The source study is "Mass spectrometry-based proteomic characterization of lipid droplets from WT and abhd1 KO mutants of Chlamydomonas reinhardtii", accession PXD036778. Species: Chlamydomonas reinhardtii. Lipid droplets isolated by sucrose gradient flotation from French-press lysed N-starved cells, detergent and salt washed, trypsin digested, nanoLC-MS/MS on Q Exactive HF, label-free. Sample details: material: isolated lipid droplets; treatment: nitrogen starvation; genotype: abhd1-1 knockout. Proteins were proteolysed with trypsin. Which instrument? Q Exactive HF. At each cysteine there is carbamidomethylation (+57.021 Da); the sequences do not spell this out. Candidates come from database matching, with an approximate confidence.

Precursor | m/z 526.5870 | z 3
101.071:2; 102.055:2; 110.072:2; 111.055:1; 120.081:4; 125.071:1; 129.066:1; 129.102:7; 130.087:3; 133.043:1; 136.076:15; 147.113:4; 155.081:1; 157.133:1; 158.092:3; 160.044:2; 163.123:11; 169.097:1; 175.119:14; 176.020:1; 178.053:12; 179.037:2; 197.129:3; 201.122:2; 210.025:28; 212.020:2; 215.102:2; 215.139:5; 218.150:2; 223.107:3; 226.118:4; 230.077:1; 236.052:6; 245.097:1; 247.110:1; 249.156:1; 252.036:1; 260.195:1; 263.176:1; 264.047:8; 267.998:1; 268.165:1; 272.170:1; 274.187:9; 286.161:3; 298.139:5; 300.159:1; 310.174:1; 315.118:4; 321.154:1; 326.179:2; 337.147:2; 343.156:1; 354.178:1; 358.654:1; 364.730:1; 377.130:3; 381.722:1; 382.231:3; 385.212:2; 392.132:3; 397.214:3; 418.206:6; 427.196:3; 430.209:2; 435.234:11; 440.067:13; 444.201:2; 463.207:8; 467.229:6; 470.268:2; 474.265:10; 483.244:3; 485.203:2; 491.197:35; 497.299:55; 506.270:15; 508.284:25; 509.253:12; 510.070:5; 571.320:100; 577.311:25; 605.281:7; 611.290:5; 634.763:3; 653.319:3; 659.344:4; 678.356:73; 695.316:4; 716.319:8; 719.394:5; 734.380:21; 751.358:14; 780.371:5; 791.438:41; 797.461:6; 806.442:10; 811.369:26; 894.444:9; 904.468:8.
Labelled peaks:
| m/z | ion |
|---|---|
| 101.071 | imm. Q |
| 102.055 | imm. E |
| 136.076 | imm. Y |
| 158.092 | y1-NH3 |
| 175.119 | y1 |
| 245.097 | b2 |
| 274.187 | y2 |
| 286.161 | y5++ |
| 298.139 | internal-PAE |
| 354.178 | internal-PQQ |
| 392.132 | b3 |
| 463.207 | a4 |
| 474.265 | y4 |
| 491.197 | b4 |
| 571.320 | y5 |
| 716.319 | b6 |
| 734.380 | y6 |
| 780.371 | b7-CH4SO |
Best match: M(+15.99)PM(+15.99)VPQQYPAEVR, probability 99%
Mods: oxidation on M1 and oxidation on M3
Calculated mass: 1576.7378 Da
Error: +0.9 ppm
Bond coverage: 9 of 12
Observed mass: 1576.739 Da
Order taken from the database: M1-P2, P5-Q6, A10-E11